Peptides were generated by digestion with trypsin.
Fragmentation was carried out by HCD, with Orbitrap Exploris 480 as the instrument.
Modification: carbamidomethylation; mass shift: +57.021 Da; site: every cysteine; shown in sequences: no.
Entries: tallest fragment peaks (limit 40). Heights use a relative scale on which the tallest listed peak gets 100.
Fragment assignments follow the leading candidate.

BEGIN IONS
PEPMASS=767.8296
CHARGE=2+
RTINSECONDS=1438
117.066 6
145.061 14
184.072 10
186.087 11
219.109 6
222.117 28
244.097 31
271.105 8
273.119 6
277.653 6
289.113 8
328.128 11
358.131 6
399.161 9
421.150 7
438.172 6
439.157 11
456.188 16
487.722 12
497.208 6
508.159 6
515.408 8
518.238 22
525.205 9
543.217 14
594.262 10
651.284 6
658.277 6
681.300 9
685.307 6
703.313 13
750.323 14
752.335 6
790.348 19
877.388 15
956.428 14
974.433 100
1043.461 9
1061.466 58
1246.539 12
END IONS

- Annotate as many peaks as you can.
  518.238 y5, 703.313 y7 +GQ, 790.348 y8 +S, 877.388 y9 +S, 974.433 y10 +P, 487.722 y10 2+, 1061.466 y11 +S, 1246.539 y13 +GQ, 145.061 b2 +GS, 289.113 b4 +GS, 658.277 b8, 685.307 y7-H2O, 956.428 y10-H2O, 1043.461 y11-H2O, 184.072 b3-H2O, 271.105 b4-H2O, 328.128 b5-H2O, 456.188 b6-H2O, 543.217 b7-H2O, 117.066 a2, 186.087 int GQ, 273.119 int SGQ, 594.262 int PSSGQH

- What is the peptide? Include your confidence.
  GSGSGQSPSSGQHGTGF
Match confidence: 99%